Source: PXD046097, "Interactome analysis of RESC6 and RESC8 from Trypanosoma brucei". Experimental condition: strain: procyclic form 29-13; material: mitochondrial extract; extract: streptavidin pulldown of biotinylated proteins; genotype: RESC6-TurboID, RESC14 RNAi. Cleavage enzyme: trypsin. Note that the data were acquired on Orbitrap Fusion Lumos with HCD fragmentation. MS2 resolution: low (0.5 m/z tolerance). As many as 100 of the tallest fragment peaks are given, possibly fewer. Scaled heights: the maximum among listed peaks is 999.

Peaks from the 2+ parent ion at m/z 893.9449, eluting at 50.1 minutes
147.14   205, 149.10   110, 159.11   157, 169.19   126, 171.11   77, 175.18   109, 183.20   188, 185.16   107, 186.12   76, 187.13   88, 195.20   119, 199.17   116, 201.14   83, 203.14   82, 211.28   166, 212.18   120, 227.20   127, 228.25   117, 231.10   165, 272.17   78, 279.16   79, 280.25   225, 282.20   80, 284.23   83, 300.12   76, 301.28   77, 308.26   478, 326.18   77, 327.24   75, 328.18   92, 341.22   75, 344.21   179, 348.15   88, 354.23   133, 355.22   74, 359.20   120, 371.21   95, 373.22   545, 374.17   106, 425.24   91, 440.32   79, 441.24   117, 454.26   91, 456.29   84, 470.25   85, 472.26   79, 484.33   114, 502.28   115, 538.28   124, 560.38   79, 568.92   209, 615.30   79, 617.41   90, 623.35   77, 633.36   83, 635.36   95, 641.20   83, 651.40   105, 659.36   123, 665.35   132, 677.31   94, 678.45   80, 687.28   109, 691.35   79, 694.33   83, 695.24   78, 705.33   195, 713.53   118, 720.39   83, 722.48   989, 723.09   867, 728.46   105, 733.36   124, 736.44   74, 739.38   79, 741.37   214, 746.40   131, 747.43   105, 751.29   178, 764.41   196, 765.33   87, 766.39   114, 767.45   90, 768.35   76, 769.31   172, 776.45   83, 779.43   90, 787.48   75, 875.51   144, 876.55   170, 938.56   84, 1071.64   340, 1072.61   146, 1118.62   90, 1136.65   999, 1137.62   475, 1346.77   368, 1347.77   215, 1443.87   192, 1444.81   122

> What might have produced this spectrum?
1. DDLPPIPTTATYEPEK - confident

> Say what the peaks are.
| m/z | ion |
|---|---|
| 147.14 | y(1) |
| 203.14 | a(2) |
| 231.10 | b(2) |
| 326.18 | b(3)-H2O |
| 344.21 | b(3) |
| 373.22 | y(3) |
| 374.17 | y(3) 13C |
| 441.24 | b(4) |
| 484.33 | y(4)-H2O |
| 502.28 | y(4) |
| 538.28 | b(5) |
| 568.92 | y(10)^2+ |
| 623.35 | a(6) |
| 633.36 | b(6)-H2O |
| 651.40 | b(6) |
| 665.35 | y(5) |
| 720.39 | a(7) |
| 722.48 | y(13)^2+ |
| 766.39 | y(6) |
| 938.56 | y(8) |
| 1118.62 | y(10)-H2O |
| 1136.65 | y(10) |
| 1137.62 | y(10) 13C |
| 1346.77 | y(12) |
| 1347.77 | y(12) 13C |
| 1443.87 | y(13) |
| 1444.81 | y(13) 13C |